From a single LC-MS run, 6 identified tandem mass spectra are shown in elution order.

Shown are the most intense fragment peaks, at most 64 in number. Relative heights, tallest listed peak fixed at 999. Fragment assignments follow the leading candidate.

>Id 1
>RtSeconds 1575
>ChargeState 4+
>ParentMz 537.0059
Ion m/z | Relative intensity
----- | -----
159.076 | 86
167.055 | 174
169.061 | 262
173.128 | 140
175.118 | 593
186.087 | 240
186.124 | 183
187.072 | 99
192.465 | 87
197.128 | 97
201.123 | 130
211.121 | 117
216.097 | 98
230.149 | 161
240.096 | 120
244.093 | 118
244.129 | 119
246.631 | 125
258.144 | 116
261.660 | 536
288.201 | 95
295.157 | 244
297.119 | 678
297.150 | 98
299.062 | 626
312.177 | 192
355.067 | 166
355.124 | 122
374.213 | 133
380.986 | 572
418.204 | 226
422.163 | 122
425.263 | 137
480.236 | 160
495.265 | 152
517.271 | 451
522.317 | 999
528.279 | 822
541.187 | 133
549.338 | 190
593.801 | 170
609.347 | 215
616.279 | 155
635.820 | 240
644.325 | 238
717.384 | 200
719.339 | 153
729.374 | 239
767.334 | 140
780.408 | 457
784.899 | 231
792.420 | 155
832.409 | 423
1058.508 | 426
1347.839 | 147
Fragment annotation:
- 175.118: y1
- 312.177: y2
- 425.263: y3
- 522.317: y4
- 261.660: y4^2+
- 609.347: y5
- 780.408: y7
- 1058.508: y9
- 593.801: y10^2+
- 644.325: y11^2+
- 729.374: y13^2+
- 187.072: b2
- 635.820: y11-17^2+
- 784.899: y14-17^2+
- 169.061: b2-18
- 297.119: b3-18
- 541.187: b5-18
- 159.076: a2
- 186.087: internal GQ
- 216.097: internal DQ-28
- 230.149: internal TK
- 244.093: internal DQ
- 244.129: internal KD
Suggested sequence: EGQEDQGLTKDYGNSPLHR via the M+1 peak (very likely, 90%)
Elemental formula: C89H138N28O34; Calculated mass: 2142.9930 Da; Source protein: Polypyrimidine tract-binding protein 1 (PTBP1, P26599)

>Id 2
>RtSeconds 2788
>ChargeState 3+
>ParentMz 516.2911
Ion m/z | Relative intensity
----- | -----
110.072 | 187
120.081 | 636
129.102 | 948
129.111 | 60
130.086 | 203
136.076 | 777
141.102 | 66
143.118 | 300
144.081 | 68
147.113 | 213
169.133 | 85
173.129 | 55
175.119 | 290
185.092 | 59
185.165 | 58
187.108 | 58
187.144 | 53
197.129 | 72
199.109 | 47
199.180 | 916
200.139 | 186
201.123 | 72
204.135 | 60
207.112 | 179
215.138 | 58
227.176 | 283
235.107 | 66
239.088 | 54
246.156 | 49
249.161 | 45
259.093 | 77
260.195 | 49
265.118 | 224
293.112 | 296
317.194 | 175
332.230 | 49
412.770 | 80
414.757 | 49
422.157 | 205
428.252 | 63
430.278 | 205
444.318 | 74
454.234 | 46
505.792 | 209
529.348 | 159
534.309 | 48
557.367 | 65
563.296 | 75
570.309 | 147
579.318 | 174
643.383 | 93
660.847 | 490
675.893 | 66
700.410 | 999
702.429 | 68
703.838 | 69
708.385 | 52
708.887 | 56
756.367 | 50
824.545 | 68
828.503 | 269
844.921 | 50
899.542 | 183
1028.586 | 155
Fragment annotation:
- 175.119: y1
- 246.156: y2
- 317.194: y3
- 430.278: y4
- 529.348: y5
- 643.383: y6
- 700.410: y7
- 828.503: y8
- 414.757: y8^2+
- 899.542: y9
- 1028.586: y10
- 579.318: y11^2+
- 660.847: y12^2+
- 227.176: b2
- 505.792: y10-18^2+
- 570.309: y11-18^2+
- 708.385: y13-18^2+
- 199.180: a2
- 200.139: internal AK
- 259.093: internal EE
- 265.118: internal YE-28
- 293.112: internal YE
- 422.157: internal YEE
- 136.076: immonium Y
- 708.887: y13-18^2+ isotope
Suggested sequence: LLYEEAKGNVLAAR (near certain, 99%)
Elemental formula: C69H115N19O21; Calculated mass: 1545.8515 Da; Precursor error: -0.0 ppm

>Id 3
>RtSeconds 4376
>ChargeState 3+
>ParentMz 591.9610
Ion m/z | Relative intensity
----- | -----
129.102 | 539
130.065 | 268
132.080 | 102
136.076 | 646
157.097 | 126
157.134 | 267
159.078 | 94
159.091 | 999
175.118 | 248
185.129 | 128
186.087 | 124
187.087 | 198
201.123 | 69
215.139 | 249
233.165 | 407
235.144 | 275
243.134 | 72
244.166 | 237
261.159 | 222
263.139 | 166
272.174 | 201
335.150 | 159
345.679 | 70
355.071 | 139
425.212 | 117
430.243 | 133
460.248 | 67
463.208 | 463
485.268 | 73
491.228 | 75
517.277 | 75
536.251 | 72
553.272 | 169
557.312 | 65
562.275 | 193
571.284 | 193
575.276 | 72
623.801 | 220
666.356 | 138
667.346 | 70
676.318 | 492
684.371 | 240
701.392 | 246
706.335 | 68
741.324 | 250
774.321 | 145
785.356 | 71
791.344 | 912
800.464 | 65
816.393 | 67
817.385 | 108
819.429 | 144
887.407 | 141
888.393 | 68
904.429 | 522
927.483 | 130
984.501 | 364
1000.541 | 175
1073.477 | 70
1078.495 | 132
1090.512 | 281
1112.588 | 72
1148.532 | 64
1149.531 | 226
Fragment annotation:
- 175.118: y1
- 335.150: y2
- 463.208: y3
- 562.275: y4
- 676.318: y5
- 791.344: y6
- 904.429: y7
- 1090.512: y8
- 157.097: b2
- 571.284: b7
- 684.371: b8
- 774.321: y6-17
- 887.407: y7-17
- 1073.477: y8-17
- 425.212: b6-18
- 553.272: b7-18
- 666.356: b8-18
- 667.346: b8-17
- 129.102: a2
- 159.078: internal GT
- 186.087: internal GQ
- 159.091: immonium W
Suggested sequence: VGAGTGQIWLDNVQC[Carbamidomethyl]R (near certain, 99%)
Elemental formula: C75H120N24O24S; Calculated mass: 1772.8628 Da; Precursor error: -0.9 ppm; Source protein: Macrophage receptor MARCO (MARCO, Q9UEW3)

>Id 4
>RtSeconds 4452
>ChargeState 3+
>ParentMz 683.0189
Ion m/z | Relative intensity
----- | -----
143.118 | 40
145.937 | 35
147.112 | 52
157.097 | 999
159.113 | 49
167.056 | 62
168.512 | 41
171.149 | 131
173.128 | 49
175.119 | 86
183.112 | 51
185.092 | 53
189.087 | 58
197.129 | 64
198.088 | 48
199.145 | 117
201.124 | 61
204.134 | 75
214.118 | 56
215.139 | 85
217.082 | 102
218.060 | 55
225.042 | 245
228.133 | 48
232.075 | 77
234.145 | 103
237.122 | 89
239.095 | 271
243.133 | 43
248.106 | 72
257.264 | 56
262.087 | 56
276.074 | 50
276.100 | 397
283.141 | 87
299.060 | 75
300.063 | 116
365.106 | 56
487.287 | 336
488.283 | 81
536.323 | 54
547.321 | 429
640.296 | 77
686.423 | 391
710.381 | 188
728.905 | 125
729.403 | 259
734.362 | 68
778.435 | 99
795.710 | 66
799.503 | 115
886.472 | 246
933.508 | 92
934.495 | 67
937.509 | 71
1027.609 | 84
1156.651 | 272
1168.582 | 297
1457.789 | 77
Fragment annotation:
- 147.112: y1
- 234.145: y2
- 487.287: y5
- 686.423: y7
- 799.503: y8
- 1027.609: y10
- 1156.651: y11
- 728.905: y15^2+
- 778.435: y16^2+
- 886.472: y18^2+
- 276.100: b2
- 248.106: a2
- 214.118: internal VGG
Suggested sequence: [Carbamyl]-TMSEVGGSVEDLIAKGPVSK (near certain, 99%)
Elemental formula: C86H147N23O32S; Calculated mass: 2046.0303 Da; Precursor error: +2.2 ppm; Source protein: Cathepsin D (CTSD, P07339)

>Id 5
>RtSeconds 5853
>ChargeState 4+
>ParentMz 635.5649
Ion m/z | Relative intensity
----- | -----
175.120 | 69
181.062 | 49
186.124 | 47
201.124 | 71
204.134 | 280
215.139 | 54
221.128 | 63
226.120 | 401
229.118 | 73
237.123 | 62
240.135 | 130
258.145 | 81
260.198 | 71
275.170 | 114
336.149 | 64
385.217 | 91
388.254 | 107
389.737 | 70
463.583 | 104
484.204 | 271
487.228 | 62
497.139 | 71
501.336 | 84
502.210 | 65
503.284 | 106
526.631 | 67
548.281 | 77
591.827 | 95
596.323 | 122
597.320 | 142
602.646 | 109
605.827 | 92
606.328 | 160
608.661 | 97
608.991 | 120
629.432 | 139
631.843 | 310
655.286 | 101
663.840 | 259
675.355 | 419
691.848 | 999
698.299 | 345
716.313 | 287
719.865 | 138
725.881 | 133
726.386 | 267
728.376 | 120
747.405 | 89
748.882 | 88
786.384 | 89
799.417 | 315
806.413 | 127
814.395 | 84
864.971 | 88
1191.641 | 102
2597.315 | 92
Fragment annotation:
- 204.134: y2
- 275.170: y3
- 388.254: y4
- 501.336: y5
- 629.432: y6
- 503.284: y9^2+
- 1191.641: y11
- 596.323: y11^2+
- 631.843: y12^2+
- 675.355: y13^2+
- 725.881: y14^2+
- 799.417: y15^2+
- 258.145: b2
- 502.210: b4
- 716.313: b6
- 186.124: y2-18
- 240.135: b2-18
- 484.204: b4-18
- 698.299: b6-18
- 226.120: internal PQ
- 726.386: y14^2+ isotope
Suggested sequence: EKEDDVPQFTSAGENFDKLLAGK via the M+1 peak (very likely, 90%)
Elemental formula: C111H172N28O40; Calculated mass: 2537.2286 Da; Source protein: Cytosol aminopeptidase (LAP3, P28838)

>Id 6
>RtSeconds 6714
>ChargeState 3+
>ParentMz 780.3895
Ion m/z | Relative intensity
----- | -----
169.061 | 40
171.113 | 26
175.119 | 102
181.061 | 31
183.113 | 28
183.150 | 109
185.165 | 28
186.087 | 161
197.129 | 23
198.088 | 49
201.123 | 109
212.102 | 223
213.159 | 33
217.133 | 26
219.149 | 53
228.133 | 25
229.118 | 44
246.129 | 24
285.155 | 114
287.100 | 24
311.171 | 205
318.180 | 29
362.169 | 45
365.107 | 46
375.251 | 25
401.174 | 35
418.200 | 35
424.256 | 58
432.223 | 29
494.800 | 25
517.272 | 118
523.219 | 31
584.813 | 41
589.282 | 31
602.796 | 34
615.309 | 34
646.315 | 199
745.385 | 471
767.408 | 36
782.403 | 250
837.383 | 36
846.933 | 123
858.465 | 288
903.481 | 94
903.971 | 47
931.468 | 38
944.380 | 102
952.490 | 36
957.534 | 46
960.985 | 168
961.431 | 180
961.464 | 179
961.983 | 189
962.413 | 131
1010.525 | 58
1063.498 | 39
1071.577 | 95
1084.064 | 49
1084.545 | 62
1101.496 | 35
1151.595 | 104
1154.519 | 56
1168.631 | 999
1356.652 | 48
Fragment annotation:
- 175.119: y1
- 418.200: y3
- 517.272: y4
- 646.315: y5
- 745.385: y6
- 858.465: y7
- 957.534: y8
- 1071.577: y9
- 1168.631: y10
- 584.813: y10^2+
- 186.087: b2
- 285.155: b3
- 432.223: b4
- 401.174: y3-17
- 1151.595: y10-17
- 169.061: b2-17
- 944.380: b9-17
- 1154.519: b11-17
- 185.165: internal VI-28
- 201.123: internal VE-28
- 212.102: internal NP
- 213.159: internal VI
- 228.133: internal QV
- 229.118: internal VE
- 287.100: internal N[Deamidated]GN
- 311.171: internal PNV
- 362.169: internal VFD
- 424.256: internal LPNV
Suggested sequence: GQVFDQN[Deamidated]GNPLPNVIVEVQDR (very likely, 85%); GQVFDQ[Deamidated]NGNPLPNVIVEVQDR (long shot, 10%); GQVFDQNGN[Deamidated]PLPNVIVEVQDR (long shot, 5%)
Elemental formula: C101H159N29O35; Calculated mass: 2338.1553 Da; Precursor error: -3.7 ppm; Source protein: Carboxypeptidase M (CPM, P14384)

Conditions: Species sampled: Homo sapiens. The study asks which proteins human primary monocyte-derived macrophages secrete in extracellular vesicles during influenza A virus infection. Vesicles were isolated from macrophage culture supernatants and analysed by LC-MS/MS. Recorded for this sample: material: extracellular vesicles from monocyte-derived macrophages. The sample was digested using trypsin. Frag. method: HCD.